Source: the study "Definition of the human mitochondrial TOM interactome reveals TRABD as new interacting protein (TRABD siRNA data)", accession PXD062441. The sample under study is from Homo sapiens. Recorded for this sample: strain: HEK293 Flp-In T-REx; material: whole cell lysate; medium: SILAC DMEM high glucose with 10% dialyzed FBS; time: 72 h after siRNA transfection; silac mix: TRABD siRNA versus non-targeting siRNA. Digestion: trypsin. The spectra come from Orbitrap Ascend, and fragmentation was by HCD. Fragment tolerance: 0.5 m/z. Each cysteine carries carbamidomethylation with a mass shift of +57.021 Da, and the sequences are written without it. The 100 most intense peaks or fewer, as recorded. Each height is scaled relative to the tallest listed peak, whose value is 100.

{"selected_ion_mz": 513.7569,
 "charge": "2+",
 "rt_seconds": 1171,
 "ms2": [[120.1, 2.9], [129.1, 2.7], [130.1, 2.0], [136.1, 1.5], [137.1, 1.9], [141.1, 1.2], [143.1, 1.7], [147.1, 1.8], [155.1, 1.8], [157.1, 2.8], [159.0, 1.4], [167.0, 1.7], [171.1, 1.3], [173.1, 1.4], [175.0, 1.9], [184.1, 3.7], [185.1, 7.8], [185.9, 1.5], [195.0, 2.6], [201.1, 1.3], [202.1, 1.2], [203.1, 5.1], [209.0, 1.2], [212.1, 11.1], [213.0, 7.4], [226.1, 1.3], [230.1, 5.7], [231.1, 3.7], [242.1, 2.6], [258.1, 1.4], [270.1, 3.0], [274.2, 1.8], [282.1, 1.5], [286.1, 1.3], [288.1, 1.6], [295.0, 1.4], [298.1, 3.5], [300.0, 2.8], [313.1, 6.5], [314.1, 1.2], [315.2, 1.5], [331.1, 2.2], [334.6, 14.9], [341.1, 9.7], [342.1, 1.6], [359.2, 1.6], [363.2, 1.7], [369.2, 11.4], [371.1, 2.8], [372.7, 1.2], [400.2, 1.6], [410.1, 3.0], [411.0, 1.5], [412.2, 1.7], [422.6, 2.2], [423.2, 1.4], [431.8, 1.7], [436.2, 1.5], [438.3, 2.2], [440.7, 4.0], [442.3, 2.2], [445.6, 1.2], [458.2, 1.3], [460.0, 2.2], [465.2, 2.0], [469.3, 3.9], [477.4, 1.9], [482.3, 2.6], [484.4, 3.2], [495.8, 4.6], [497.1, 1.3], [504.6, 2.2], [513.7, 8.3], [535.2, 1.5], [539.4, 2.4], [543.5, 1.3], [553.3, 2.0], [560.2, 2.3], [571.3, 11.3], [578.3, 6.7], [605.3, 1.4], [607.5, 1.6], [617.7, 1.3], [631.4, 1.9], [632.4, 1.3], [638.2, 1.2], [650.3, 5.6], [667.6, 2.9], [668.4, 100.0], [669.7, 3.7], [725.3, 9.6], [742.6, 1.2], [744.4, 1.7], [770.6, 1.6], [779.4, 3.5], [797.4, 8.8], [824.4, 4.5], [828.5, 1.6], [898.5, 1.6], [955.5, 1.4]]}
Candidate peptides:
1) AGTEPSDAIR(+10), firm
Modified residues: a heavy SILAC label on R10
Molecular formula: C35[13C]6H69N9[15N]4O17
Error: -2.4 ppm
Explained intensity: 52%
Cleavages seen: 8 of 9
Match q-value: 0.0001
Protein match: Pachytene checkpoint protein 2 homolog (TRIP13, Q15645)
Protein positions: 266-275
Taxon: Homo sapiens
Residues whose order the peaks leave open: A1-G2
Peak annotations:
ion	m/z
y1	185.1
y2	298.1
y3	369.2
y4	484.4
y5	571.3
y6	668.4
y6++	334.6
y7	797.4
b2	129.1
b3	230.1
y6-H2O	650.3
y7-H2O	779.4
b3-H2O	212.1
b4-H2O	341.1
b5-H2O	438.3
b9-H2O	824.4
a4	331.1